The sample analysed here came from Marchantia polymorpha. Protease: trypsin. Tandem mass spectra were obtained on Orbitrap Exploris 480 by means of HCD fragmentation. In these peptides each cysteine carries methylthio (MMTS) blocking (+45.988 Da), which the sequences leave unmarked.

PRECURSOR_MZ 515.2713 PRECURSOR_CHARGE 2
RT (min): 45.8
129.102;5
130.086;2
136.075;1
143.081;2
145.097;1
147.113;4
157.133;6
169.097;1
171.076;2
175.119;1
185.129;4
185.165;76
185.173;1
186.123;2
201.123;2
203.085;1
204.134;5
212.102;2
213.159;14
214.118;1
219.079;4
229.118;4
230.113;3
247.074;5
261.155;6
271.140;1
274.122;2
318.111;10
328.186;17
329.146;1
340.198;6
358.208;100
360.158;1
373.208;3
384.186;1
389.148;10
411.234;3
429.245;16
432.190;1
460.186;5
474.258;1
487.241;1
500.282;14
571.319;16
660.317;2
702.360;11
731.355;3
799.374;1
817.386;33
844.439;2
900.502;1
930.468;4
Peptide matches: {"VIDMAAAPGGK": "secure"}
Elemental formula: C44H76N12O14S | Error: -4.3 ppm | Explained intensity: 89% | Bond coverage: 10 of 10 | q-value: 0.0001 | Organism: Marchantia polymorpha
Peak labels: 129.10 y1-H2O | 130.09 y1-NH3 | 143.08 internal AA | 147.11 y1 | 169.10 internal AP | 185.17 a2 | 186.12 y2-H2O | 201.12 internal ID-CO | 203.09 internal MA | 204.13 y2 | 212.10 internal PGG | 213.16 b2 | 214.12 internal AAA | 219.08 internal DM-CO | 229.12 internal ID | 247.07 internal DM | 261.16 y3 | 274.12 internal MAA | 318.11 internal DMA | 328.19 b3 | 340.20 y4-H2O | 358.21 y4 | 360.16 internal IDM | 389.15 internal DMAA | 429.25 y5 | 500.28 y6 | 571.32 y7 | 702.36 y8 | 799.37 y9-H2O | 817.39 y9 | 930.47 y10
Apparently also in the isolation window: ALLAADTPEK [z=2] - 185.13 b2 | 373.21 y3 | 474.26 y4 | 660.32 y6 | 731.36 y7 | 844.44 y8